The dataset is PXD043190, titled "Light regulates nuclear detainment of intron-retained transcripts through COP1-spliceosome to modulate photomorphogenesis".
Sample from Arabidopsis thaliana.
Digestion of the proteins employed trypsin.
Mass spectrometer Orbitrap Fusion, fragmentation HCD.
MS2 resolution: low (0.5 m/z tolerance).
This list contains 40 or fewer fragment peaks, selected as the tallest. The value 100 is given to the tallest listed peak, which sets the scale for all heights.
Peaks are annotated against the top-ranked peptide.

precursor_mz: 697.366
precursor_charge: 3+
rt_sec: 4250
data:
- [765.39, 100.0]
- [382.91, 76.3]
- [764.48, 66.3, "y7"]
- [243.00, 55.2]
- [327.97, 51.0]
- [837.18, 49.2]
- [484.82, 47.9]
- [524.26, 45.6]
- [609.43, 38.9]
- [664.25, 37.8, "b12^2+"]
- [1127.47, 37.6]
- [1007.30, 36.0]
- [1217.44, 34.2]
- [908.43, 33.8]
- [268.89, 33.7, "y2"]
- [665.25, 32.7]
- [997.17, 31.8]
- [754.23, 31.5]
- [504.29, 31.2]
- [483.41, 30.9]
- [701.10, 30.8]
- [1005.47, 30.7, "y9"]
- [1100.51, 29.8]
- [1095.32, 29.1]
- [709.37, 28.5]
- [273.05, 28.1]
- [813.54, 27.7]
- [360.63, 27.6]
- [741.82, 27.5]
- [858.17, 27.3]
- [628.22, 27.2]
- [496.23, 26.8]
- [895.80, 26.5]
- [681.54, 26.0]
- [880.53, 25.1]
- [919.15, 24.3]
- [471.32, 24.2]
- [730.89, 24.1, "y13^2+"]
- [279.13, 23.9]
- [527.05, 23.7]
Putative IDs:
1) SLSLDNNQVNQIPDGLLIH [25%]